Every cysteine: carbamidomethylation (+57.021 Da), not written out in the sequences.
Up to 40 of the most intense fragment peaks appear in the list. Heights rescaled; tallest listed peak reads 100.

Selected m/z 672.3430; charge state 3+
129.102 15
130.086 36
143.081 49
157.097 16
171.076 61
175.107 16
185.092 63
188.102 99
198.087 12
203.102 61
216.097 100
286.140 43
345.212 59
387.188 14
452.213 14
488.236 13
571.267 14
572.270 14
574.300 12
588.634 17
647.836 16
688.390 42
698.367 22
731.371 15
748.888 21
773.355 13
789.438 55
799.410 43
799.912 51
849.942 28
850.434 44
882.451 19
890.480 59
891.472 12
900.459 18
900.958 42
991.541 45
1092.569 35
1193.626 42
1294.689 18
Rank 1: NTTTTTTTTTTTTTNKPTK 0.99
Precursor error: +0.3 ppm
Intensity explained: 71%
Bond coverage: 13 of 18
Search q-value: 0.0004
Protein: GH84 domain-containing protein (DDB_G0269884, Q55CV3)
Observed mass: 2014.007 Da
Order not shown by the fragments: N1-T2, T14-K16, P17-K19
Annotation: 345.212 y3 +PTK, 688.390 y6 +TNK, 789.438 y7 +T, 890.480 y8 +T, 991.541 y9 +T, 1092.569 y10 +T, 1193.626 y11 +T, 1294.689 y12 +T, 647.836 y12^2+, 698.367 y13^2+ +T, 748.888 y14^2+ +T, 799.410 y15^2+ +T, 849.942 y16^2+ +T, 900.459 y17^2+ +T, 216.097 b2 +NT, 129.102 y1-H2O, 130.086 y1-NH3, 891.472 y17-H2O^2+, 198.087 b2-H2O, 188.102 a2, 175.107 int(TT-CO), 185.092 int(TT-H2O), 203.102 int(TT), 799.912 y15^2+ isotope

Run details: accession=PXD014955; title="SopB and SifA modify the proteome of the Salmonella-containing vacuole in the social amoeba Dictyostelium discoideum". The study covers Dictyostelium discoideum and Salmonella enterica subsp. enterica serovar Typhimurium str. 14028S. Sample details: fraction: gel slice 3. Cleavage enzyme: trypsin. The instrument in this experiment was Q Exactive; ions were fragmented by HCD.